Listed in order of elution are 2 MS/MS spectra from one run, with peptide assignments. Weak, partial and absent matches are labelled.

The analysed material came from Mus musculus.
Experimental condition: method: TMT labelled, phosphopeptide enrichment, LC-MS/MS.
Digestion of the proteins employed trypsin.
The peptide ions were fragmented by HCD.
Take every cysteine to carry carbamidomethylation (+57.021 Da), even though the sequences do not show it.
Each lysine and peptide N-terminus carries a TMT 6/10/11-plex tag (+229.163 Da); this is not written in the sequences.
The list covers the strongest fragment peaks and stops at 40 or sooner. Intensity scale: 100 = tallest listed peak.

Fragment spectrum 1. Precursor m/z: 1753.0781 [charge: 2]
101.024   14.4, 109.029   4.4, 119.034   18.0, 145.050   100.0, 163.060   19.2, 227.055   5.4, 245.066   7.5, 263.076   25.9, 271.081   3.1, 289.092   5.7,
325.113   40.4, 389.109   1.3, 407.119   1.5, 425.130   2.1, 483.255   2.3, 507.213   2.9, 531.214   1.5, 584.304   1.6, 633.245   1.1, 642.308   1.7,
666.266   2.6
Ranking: none found

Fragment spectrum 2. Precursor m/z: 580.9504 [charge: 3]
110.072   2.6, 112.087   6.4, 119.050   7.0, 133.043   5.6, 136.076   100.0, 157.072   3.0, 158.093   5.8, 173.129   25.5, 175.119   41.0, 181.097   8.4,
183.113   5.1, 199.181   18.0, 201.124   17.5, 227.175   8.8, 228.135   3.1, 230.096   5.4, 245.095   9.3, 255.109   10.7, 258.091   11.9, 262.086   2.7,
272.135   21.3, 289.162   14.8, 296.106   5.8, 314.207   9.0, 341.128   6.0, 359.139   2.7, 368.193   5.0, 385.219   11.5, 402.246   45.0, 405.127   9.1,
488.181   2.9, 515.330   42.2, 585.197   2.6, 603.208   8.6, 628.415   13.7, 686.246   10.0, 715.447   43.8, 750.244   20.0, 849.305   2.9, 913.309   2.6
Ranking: unknown